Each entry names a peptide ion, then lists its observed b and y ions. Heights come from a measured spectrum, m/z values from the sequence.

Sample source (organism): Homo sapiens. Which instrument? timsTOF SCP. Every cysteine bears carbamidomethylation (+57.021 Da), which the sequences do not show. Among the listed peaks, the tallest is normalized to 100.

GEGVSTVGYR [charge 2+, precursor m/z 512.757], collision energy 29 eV
244.093,46 = b3
338.182,29 = y2
343.161,9 = b4
395.204,73 = y3
430.193,23 = b5
494.272,55 = y4
595.320,35 = y5
630.309,25 = b7
682.352,100 = y6
781.420,29 = y7
838.442,29 = y8

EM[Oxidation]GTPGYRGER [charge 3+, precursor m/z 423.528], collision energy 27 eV
259.146,34 = y4^2+
361.183,30 = y3
369.188,34 = y6^2+
417.714,100 = y7^2+
468.238,28 = y8^2+
496.749,55 = y9^2+
680.347,16 = y5
737.369,8 = y6
834.422,5 = y7

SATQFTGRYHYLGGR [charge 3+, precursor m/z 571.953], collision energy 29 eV
289.162,49 = y3
388.183,34 = b4
402.246,58 = y4
433.219,68 = y7^2+
539.781,56 = y9^2+
565.309,100 = y5
590.305,86 = y10^2+
656.807,46 = b11^2+
663.839,67 = y11^2+
702.368,40 = y6
713.349,40 = b12^2+
727.868,75 = y12^2+
770.371,52 = b14^2+
778.392,53 = y13^2+
813.910,84 = y14^2+
865.432,53 = y7
1012.485,31 = b9

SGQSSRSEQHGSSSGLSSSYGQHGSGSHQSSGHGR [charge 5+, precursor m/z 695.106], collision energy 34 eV
369.199,49 = y3
426.221,26 = y4
513.253,74 = y5
542.742,43 = b10^2+
548.748,43 = y11^2+
571.253,100 = b11^2+
577.258,47 = y12^2+
600.285,76 = y6
603.284,41 = b6
614.769,65 = b12^2+
645.788,45 = y13^2+
658.285,26 = b13^2+
701.801,44 = b14^2+
728.343,40 = y7
730.311,33 = b15^2+
738.328,55 = y15^2+
786.854,52 = b16^2+
819.359,17 = b8
819.859,38 = y16^2+
830.370,42 = b17^2+
906.891,53 = y18^2+
947.418,24 = b9
950.407,55 = y19^2+
952.434,38 = y9
1027.444,26 = b21^2+
1035.460,36 = y21^2+

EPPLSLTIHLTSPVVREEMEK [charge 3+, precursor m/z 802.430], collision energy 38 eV
437.239,68 = b4
524.271,42 = b5
637.356,50 = b6
652.829,100 = y11^2+
709.371,77 = y12^2+
777.901,75 = y13^2+
834.443,75 = y14^2+
851.487,43 = b8
920.451,21 = y7
935.525,39 = b17^2+
985.025,51 = y17^2+
1041.567,20 = y18^2+
1090.093,46 = y19^2+

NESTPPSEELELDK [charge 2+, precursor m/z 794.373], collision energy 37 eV
244.093,30 = b2
262.140,35 = y2
331.125,100 = b3
375.224,43 = y3
432.173,54 = b4
504.266,48 = y4
626.278,24 = b6
713.310,30 = b7
962.468,29 = y8
971.395,7 = b9
1059.520,25 = y9
1156.573,46 = y10
1257.621,37 = y11
1344.653,26 = y12

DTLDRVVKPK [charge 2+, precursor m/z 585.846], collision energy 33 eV
244.166,68 = y2
372.261,100 = y3
445.193,60 = b4
601.294,75 = b5
700.362,37 = b6
726.498,9 = y6
799.431,51 = b7
841.525,31 = y7
927.526,61 = b8

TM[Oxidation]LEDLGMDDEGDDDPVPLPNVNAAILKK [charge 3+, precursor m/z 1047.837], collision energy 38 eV
249.090,81 = b2
362.174,51 = b3
388.292,65 = y3
491.217,50 = b4
534.332,100 = y10^2+
606.244,49 = b5
639.401,76 = y12^2+
643.450,64 = y6
719.328,98 = b6
776.349,64 = b7
907.390,69 = b8
938.512,47 = y18^2+
1067.657,55 = y10
1118.061,21 = y21^2+
1212.092,43 = y23^2+